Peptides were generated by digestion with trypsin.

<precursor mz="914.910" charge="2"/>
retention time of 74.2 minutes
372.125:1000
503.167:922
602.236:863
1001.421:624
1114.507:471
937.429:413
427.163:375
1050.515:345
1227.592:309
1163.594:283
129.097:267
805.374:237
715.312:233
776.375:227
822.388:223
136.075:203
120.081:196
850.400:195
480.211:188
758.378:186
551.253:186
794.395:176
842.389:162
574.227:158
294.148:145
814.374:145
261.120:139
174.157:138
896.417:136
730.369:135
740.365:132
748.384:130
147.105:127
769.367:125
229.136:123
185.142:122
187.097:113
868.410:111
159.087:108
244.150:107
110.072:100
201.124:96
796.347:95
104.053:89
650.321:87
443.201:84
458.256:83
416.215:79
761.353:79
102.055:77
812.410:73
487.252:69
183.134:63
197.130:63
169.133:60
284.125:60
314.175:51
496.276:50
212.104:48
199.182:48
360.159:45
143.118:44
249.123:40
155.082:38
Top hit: (pyro)-QMEMVILGTEYAGEM(ox)K - confident
Formula: C78H125N17O27S3
Theoretical neutral mass: 1827.8093 Da
Matched intensity: 57%
Bond coverage: 8 of 15
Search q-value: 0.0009
Precursor neutral mass: 1827.805 Da
Stretches of unproven order: Q1-E3, G8-Y11, G13-E14, M15-K16
Explained peaks: [(294.148, "y2"), (480.211, "y4"), (551.253, "y5"), (1001.421, "y9"), (1114.507, "y10"), (1227.592, "y11"), (372.125, "b3"), (503.167, "b4"), (602.236, "b5"), (715.312, "b6"), (416.215, "y4-64"), (487.252, "y5-64"), (937.429, "y9-64"), (1050.515, "y10-64"), (1163.594, "y11-64"), (850.400, "y15-18^2"), (868.410, "b8-17"), (360.159, "internal-EMV"), (102.055, "imm(E)"), (104.053, "imm(M)"), (136.075, "imm(Y)")]